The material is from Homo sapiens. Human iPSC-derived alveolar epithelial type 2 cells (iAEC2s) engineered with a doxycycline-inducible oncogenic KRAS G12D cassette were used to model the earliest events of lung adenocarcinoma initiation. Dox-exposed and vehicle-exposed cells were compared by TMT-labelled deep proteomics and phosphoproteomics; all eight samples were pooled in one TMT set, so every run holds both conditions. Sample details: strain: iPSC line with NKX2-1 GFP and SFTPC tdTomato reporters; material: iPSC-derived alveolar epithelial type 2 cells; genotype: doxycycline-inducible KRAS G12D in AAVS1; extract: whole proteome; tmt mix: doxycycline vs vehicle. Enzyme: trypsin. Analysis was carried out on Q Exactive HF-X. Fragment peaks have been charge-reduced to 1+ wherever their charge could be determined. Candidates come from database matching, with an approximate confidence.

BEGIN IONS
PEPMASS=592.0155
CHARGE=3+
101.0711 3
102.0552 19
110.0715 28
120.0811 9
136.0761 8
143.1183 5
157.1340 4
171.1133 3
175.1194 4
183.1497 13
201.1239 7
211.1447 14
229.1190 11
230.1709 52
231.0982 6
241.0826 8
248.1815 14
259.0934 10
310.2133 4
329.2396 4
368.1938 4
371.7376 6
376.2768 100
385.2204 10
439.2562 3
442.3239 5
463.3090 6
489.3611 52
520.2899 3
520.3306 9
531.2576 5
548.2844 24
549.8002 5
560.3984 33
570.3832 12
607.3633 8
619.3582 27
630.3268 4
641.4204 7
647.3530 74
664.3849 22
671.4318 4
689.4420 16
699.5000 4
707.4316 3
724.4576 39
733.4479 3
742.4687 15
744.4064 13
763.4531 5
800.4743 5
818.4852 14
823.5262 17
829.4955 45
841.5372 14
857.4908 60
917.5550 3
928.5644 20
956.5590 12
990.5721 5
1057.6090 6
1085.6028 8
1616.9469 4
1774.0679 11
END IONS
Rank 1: RVEYVPLVEEALK[TMT6plex]
Confidence in the match: 99%
Elemental formula: C79[13C]4H137N18[15N]O23; Calculated mass: 1773.0239 Da; Cleavages seen: 10 of 12; Source protein: Acyl-CoA synthetase short-chain family member 3, mitochondrial (ACSS3, Q9H6R3); Species: Homo sapiens; Measured neutral mass: 1773.025 Da
Fragment ions:
* 102.0552 = immonium E
* 120.0811 = b2-NH3²⁺
* 136.0761 = immonium Y
* 183.1497 = int(PL-CO)
* 201.1239 = int(VE-CO)
* 211.1447 = int(PL)
* 229.1190 = int(VE)
* 230.1709 = whole tag
* 231.0982 = int(EE-CO)
* 241.0826 = int(EE-H2O)
* 259.0934 = int(EE)
* 310.2133 = int(VPL)
* 368.1938 = b3-NH3
* 376.2768 = y1
* 385.2204 = b3
* 439.2562 = int(PLVE)
* 489.3611 = y2
* 520.2899 = a4
* 531.2576 = b4-NH3
* 548.2844 = b4
* 560.3984 = y3
* 619.3582 = a5
* 630.3268 = b5-NH3
* 647.3530 = b5
* 671.4318 = y4-H2O
* 689.4420 = y4
* 744.4064 = b6
* 800.4743 = y5-H2O
* 818.4852 = y5
* 829.4955 = a7
* 857.4908 = b7
* 917.5550 = y6
* 928.5644 = a8
* 956.5590 = b8
* 1057.6090 = a9
* 1085.6028 = b9